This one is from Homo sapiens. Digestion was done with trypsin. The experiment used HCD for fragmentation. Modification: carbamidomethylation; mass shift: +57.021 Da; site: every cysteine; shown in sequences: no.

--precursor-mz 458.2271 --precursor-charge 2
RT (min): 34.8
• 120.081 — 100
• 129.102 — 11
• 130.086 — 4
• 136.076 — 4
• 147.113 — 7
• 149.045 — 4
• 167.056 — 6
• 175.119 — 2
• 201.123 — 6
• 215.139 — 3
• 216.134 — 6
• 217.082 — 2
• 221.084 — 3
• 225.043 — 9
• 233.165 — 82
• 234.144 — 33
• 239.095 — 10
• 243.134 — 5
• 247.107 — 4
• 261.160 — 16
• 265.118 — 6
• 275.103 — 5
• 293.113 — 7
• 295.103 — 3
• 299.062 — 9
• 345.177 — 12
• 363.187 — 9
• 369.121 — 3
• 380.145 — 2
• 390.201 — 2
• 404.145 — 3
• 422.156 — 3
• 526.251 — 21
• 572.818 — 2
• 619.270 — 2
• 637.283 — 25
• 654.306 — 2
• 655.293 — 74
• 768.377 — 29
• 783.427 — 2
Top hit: FLQ[Deamidated]YESK
Confidence in the match: 99%
Mods: deamidation on Q3; Formula: C43H62N8O14; Monoisotopic mass: 914.4385 Da; Precursor mass error: +1.2 ppm; Explained intensity: 87%; Bonds covered: 6 of 6; Source protein: Cyclin-dependent kinase 17 (CDK17, Q00537); Location: 453-459; Precursor neutral mass: 914.440 Da
Peak identities: {"imm F": 120.081, "y1-H2O": 129.102, "y1-NH3": 130.086, "imm Y": 136.076, "y1": 147.113, "internal-LQ[Deamidated]-CO": 215.139, "y2-H2O": 216.134, "internal-ES": 217.082, "a2": 233.165, "y2": 234.144, "internal-LQ[Deamidated]": 243.134, "b2": 261.160, "internal-Q[Deamidated]Y-CO": 265.118, "internal-Q[Deamidated]Y": 293.113, "y3-H2O": 345.177, "y3": 363.187, "internal-YES": 380.145, "b3": 390.201, "internal-Q[Deamidated]YE-H2O": 404.145, "internal-Q[Deamidated]YE": 422.156, "y4": 526.251, "y5-H2O": 637.283, "y5": 655.293, "y6": 768.377}